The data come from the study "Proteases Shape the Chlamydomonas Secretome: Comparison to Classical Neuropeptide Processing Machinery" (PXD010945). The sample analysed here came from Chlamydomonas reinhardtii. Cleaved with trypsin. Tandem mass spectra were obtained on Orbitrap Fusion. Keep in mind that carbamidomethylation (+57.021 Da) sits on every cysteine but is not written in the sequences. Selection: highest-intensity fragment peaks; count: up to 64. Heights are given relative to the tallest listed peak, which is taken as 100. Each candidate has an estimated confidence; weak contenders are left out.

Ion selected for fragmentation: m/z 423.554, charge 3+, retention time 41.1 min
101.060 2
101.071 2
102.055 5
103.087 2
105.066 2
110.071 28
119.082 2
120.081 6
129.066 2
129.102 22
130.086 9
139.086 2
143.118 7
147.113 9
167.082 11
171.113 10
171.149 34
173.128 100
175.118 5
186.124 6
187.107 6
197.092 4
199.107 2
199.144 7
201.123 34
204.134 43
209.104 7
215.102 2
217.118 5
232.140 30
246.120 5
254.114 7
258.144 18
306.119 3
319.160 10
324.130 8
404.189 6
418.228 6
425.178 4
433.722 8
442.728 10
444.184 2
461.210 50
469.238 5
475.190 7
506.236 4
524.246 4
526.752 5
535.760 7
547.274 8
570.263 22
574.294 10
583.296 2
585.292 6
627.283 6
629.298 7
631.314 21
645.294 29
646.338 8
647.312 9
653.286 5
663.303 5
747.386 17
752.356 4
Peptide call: VVDAHTVEVDGK (0.99)
Modified residues: none
Molecular formula: C54H89N15O20
Theoretical neutral mass: 1267.6408 Da
Intensity explained: 37%
Cleavages seen: 10 of 11
Source protein: glutathione-disulfide reductase (CHLRE_09g396252v5, A0A2K3DEK4)
Location: 169-180
Precursor neutral mass: 1267.640 Da
Marked peaks:
147.113	y1
204.134	y2
319.160	y3
418.228	y4
547.274	y5
646.338	y6
747.386	y7
442.728	y8²⁺
535.760	y10²⁺
585.292	y11²⁺
199.144	b2
129.102	y1-H2O
130.086	y1-NH3
186.124	y2-H2O
187.107	y2-NH3
433.722	y8-H2O²⁺
469.238	y9-H2O²⁺
526.752	y10-H2O²⁺
171.149	a2
324.130	int DAH
425.178	int DAHT
102.055	immonium E
110.071	immonium H